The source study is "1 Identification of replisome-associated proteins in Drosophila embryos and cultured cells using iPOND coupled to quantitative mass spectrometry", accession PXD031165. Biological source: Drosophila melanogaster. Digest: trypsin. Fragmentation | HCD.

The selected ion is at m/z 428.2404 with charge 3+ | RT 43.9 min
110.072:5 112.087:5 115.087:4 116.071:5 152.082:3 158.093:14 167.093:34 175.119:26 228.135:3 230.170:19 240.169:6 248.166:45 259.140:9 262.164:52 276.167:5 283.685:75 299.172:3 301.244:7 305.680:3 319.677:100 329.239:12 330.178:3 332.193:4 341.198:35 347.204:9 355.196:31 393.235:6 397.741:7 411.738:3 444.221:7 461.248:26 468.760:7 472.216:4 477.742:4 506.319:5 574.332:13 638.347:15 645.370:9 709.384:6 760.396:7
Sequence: [TMT6plex]-VH[Carbamidomethyl]DALNATR
Estimated confidence: 90%
Error: +0.1 ppm; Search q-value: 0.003; Protein's organism: Drosophila melanogaster; Order not fixed by the main ion series: none
Assigned peaks: {"110.072": "imm. H", "112.087": "imm. R-NH3", "158.093": "y(1)-NH3", "175.119": "y(1)", "228.135": "internal LN", "230.170": "tag ion", "259.140": "y(2)-NH3", "262.164": "b(2)(2+)", "276.167": "y(2)", "299.172": "internal ALN", "301.244": "a(1)", "319.677": "b(3)(2+)", "329.239": "b(1)", "330.178": "y(3)-NH3", "347.204": "y(3)", "355.196": "b(4)(2+)", "411.738": "b(5)(2+)", "444.221": "y(4)-NH3", "461.248": "y(4)", "468.760": "b(6)(2+)", "477.742": "y(8)(2+)", "574.332": "y(5)", "638.347": "b(3)", "645.370": "y(6)", "709.384": "b(4)", "760.396": "y(7)"}